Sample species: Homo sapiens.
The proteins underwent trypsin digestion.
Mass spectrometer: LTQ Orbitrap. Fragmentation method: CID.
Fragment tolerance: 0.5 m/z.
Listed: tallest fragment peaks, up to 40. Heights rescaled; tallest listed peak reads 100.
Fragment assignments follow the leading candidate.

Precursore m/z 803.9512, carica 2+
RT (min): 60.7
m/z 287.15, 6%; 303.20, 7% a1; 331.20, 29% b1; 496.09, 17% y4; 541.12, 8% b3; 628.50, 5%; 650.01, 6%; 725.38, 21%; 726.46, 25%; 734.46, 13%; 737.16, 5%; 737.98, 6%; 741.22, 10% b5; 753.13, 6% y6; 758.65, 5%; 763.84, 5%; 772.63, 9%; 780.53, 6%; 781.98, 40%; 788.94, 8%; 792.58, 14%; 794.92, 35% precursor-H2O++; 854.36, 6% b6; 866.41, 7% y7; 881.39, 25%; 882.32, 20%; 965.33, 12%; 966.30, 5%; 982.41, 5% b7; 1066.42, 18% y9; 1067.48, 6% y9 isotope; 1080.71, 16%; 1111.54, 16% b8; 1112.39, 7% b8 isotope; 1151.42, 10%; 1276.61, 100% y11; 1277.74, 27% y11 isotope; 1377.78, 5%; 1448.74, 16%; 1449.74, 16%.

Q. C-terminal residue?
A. The residue is arginine (R).

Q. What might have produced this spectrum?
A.
#1 (+229.16)-TPISLLQEYGTR	0.99

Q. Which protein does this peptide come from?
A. RISC-loading complex subunit TARBP2 (TARBP2, Q15633), residues 30 to 41.

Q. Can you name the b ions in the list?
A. b1, b3, b5, b6, b7 and b8.

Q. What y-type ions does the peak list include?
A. y4, y6, y7, y9 and y11.